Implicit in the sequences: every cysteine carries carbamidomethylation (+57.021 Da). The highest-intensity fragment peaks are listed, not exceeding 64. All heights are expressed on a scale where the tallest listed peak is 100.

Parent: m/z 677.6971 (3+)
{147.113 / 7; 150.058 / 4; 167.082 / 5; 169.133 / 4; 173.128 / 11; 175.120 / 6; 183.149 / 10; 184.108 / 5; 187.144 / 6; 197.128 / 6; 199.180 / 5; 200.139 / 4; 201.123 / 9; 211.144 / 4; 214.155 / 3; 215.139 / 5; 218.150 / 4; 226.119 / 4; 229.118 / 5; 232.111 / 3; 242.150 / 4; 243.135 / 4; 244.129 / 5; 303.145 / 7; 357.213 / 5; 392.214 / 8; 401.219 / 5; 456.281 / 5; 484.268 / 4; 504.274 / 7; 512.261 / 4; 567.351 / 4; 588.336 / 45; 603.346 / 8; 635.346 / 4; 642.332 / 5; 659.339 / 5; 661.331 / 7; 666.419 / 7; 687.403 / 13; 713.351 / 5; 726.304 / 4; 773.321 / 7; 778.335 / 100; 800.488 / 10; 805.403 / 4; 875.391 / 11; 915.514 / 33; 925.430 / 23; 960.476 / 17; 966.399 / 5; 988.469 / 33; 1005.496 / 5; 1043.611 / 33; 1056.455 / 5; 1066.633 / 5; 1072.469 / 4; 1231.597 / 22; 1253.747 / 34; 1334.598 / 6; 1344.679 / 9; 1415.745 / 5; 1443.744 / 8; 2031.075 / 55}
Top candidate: VRDEYDPIKDLVPVSSAK (very high)
PTMs: none; Chemical formula: C90H147N23O30; Monoisotopic mass: 2030.0684 Da; Matched intensity: 73%; Backbone bonds with an ion: 10 of 17; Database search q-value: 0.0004; Organism: Nematostella vectensis; Residues whose order the peaks leave open: V1-D6, P13-V14
Fragment annotation:
147.113	y1
218.150	y2
392.214	y4
588.336	y6
687.403	y7
800.488	y8
915.514	y9
1043.611	y10
1253.747	y12
778.335	b6
875.391	b7
988.469	b8
1231.597	b10
1344.679	b11
1443.744	b12
200.139	y2-H2O
201.123	y2-NH3
960.476	a8
1415.745	a12
2031.075	prec
169.133	VP-CO internal
183.149	PI-CO internal
197.128	VP internal
211.144	PI internal
229.118	DL internal
244.129	KD internal
357.213	IKD internal
456.281	KDLV internal
567.351	PIKDL internal
666.419	PIKDLV internal

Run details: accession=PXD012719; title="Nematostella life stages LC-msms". Sampled organism(s): Nematostella vectensis. Proteins were proteolysed with trypsin. The instrument used was Q Exactive. Fragments with a clear isotope pattern were recalculated as singly charged ions.